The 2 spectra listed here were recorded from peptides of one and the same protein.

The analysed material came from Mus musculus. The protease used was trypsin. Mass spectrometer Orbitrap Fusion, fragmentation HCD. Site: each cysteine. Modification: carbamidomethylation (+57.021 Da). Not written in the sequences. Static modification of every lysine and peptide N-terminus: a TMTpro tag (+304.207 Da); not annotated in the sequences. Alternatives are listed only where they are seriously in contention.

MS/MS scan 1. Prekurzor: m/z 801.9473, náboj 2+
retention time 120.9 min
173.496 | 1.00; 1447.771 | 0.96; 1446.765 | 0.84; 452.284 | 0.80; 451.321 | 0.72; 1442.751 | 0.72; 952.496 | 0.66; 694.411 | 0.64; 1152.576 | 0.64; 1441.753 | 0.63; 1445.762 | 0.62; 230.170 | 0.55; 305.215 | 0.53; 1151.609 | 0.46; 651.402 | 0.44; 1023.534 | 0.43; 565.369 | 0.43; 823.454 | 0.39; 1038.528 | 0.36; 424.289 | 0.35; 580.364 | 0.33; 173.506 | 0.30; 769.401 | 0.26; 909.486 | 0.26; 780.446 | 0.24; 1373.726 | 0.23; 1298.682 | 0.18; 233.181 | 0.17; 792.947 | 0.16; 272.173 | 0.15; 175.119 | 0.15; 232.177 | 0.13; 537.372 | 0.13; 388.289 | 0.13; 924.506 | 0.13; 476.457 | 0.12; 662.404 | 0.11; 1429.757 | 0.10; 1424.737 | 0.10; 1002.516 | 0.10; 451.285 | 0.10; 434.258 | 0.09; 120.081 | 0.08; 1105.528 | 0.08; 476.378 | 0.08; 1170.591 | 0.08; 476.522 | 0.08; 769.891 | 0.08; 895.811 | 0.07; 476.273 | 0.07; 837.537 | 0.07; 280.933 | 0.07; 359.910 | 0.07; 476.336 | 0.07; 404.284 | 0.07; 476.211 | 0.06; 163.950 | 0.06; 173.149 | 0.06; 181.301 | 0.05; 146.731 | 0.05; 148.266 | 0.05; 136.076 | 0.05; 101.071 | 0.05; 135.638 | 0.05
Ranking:
#1 FLEEEAEK 99%
Peak labels:
173.496 | 1.00 "n/a"; 1447.771 | 0.96 "n/a"; 1446.765 | 0.84 "n/a"; 452.284 | 0.80 "b1"; 451.321 | 0.72 "y1"; 1442.751 | 0.72 "n/a"; 952.496 | 0.66 "b5"; 694.411 | 0.64 "b3"; 1152.576 | 0.64 "b7"; 1441.753 | 0.63 "n/a"; 1445.762 | 0.62 "n/a"; 230.170 | 0.55 "n/a"; 305.215 | 0.53 "tag ion"; 1151.609 | 0.46 "y7"; 651.402 | 0.44 "y3"; 1023.534 | 0.43 "b6"; 565.369 | 0.43 "b2"; 823.454 | 0.39 "b4"; 1038.528 | 0.36 "y6"; 424.289 | 0.35 "a1"; 580.364 | 0.33 "y2"; 173.506 | 0.30 "n/a"; 769.401 | 0.26 "n/a"; 909.486 | 0.26 "y5"; 780.446 | 0.24 "y4"; 1373.726 | 0.23 "n/a"; 1298.682 | 0.18 "n/a"; 233.181 | 0.17 "n/a"; 792.947 | 0.16 "p-H2O++"; 272.173 | 0.15 "n/a"; 175.119 | 0.15 "n/a"; 232.177 | 0.13 "n/a"; 537.372 | 0.13 "a2"; 388.289 | 0.13 "n/a"; 924.506 | 0.13 "a5"; 476.457 | 0.12 "n/a"; 662.404 | 0.11 "n/a"; 1429.757 | 0.10 "n/a"; 1424.737 | 0.10 "n/a"; 1002.516 | 0.10 "n/a"; 451.285 | 0.10 "n/a"; 434.258 | 0.09 "n/a"; 120.081 | 0.08 "F immonium"; 1105.528 | 0.08 "n/a"; 476.378 | 0.08 "n/a"; 1170.591 | 0.08 "n/a"; 476.522 | 0.08 "n/a"; 769.891 | 0.08 "n/a"; 895.811 | 0.07 "n/a"; 476.273 | 0.07 "n/a"; 837.537 | 0.07 "n/a"; 280.933 | 0.07 "n/a"; 359.910 | 0.07 "n/a"; 476.336 | 0.07 "n/a"; 404.284 | 0.07 "n/a"; 476.211 | 0.06 "n/a"; 163.950 | 0.06 "n/a"; 173.149 | 0.06 "n/a"; 181.301 | 0.05 "n/a"; 146.731 | 0.05 "n/a"; 148.266 | 0.05 "n/a"; 136.076 | 0.05 "n/a"; 101.071 | 0.05 "n/a"; 135.638 | 0.05 "n/a"

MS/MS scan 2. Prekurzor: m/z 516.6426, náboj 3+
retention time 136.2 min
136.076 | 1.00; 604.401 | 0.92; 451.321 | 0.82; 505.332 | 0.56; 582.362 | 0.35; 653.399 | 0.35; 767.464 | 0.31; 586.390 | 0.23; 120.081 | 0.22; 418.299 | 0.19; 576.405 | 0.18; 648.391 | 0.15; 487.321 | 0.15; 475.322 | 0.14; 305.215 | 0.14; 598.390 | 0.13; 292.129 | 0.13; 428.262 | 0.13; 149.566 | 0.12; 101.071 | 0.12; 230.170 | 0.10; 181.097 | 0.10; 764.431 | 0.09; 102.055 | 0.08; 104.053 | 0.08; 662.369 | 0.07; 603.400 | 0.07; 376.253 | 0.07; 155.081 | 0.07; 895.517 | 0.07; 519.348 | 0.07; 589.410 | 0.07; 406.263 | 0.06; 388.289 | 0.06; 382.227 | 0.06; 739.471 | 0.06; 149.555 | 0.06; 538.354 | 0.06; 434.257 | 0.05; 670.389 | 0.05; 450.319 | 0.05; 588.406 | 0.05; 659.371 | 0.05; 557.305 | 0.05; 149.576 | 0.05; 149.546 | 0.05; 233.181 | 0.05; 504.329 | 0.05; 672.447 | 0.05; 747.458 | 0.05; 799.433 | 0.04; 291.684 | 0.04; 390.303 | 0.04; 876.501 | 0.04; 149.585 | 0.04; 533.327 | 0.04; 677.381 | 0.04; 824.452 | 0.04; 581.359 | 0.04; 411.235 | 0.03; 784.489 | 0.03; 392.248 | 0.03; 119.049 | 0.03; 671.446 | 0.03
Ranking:
#1 LSVYQAMK 99%
Peak labels:
136.076 | 1.00 "Y immonium"; 604.401 | 0.92 "b3"; 451.321 | 0.82 "y1"; 505.332 | 0.56 "b2"; 582.362 | 0.35 "y2"; 653.399 | 0.35 "y3"; 767.464 | 0.31 "b4"; 586.390 | 0.23 "b3-H2O"; 120.081 | 0.22 "n/a"; 418.299 | 0.19 "b1"; 576.405 | 0.18 "a3"; 648.391 | 0.15 "n/a"; 487.321 | 0.15 "b2-H2O"; 475.322 | 0.14 "n/a"; 305.215 | 0.14 "tag ion"; 598.390 | 0.13 "n/a"; 292.129 | 0.13 "internal-YQ"; 428.262 | 0.13 "n/a"; 149.566 | 0.12 "n/a"; 101.071 | 0.12 "Q immonium"; 230.170 | 0.10 "n/a"; 181.097 | 0.10 "n/a"; 764.431 | 0.09 "y4-NH3"; 102.055 | 0.08 "n/a"; 104.053 | 0.08 "M immonium"; 662.369 | 0.07 "n/a"; 603.400 | 0.07 "n/a"; 376.253 | 0.07 "n/a"; 155.081 | 0.07 "n/a"; 895.517 | 0.07 "b5"; 519.348 | 0.07 "n/a"; 589.410 | 0.07 "n/a"; 406.263 | 0.06 "n/a"; 388.289 | 0.06 "n/a"; 382.227 | 0.06 "n/a"; 739.471 | 0.06 "a4"; 149.555 | 0.06 "n/a"; 538.354 | 0.06 "n/a"; 434.257 | 0.05 "n/a"; 670.389 | 0.05 "n/a"; 450.319 | 0.05 "n/a"; 588.406 | 0.05 "n/a"; 659.371 | 0.05 "n/a"; 557.305 | 0.05 "y7-NH3++"; 149.576 | 0.05 "n/a"; 149.546 | 0.05 "n/a"; 233.181 | 0.05 "n/a"; 504.329 | 0.05 "n/a"; 672.447 | 0.05 "n/a"; 747.458 | 0.05 "n/a"; 799.433 | 0.04 "n/a"; 291.684 | 0.04 "y2++"; 390.303 | 0.04 "a1"; 876.501 | 0.04 "n/a"; 149.585 | 0.04 "n/a"; 533.327 | 0.04 "n/a"; 677.381 | 0.04 "n/a"; 824.452 | 0.04 "n/a"; 581.359 | 0.04 "n/a"; 411.235 | 0.03 "n/a"; 784.489 | 0.03 "n/a"; 392.248 | 0.03 "n/a"; 119.049 | 0.03 "n/a"; 671.446 | 0.03 "n/a"

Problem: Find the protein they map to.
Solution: Plectin (Plec, Q9QXS1).